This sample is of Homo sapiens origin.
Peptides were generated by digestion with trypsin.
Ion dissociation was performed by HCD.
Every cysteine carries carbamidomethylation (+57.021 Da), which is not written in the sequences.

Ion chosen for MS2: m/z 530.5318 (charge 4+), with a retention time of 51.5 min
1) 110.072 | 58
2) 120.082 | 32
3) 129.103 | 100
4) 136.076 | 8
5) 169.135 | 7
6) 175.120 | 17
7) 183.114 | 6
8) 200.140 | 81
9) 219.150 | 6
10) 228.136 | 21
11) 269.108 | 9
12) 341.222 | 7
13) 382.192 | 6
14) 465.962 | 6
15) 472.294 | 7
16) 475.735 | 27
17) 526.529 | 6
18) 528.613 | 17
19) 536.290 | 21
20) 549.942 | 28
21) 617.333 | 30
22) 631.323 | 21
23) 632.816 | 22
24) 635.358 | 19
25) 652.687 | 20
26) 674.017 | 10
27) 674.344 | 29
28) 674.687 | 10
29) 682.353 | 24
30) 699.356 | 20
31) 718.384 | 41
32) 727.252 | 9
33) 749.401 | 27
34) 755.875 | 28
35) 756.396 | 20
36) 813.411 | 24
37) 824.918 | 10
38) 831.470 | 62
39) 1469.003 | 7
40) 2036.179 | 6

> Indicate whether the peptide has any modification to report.
Yes, namely oxidation on M15.

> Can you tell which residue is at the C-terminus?
That is arginine (R).

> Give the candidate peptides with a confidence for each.
- VKLMHFVNSLHNYIM[+15.9949]TR (confidence 99%)

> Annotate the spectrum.
- 175.120: y1 +R
- 536.290: y4 +IM[+15.9949]T
- 699.356: y5 +Y
- 813.411: y6 +N
- 475.735: y7(2+) +H
- 632.816: y10(2+) +NSL
- 682.353: y11(2+) +V
- 755.875: y12(2+) +F
- 549.942: y13(3+) +H
- 631.323: y15(3+) +LM
- 674.017: y16(3+) +K
- 472.294: b4
- 528.613: b13(3+)
- 635.358: y5-CH4SO
- 749.401: y6-CH4SO
- 228.136: b4-NH3(2+)
- 382.192: internal LMH
- 110.072: imm H
- 120.082: imm F
- 136.076: imm Y

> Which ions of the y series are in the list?
y1, y4, y5, y6, y7, y10, y11, y12, y13, y15 and y16.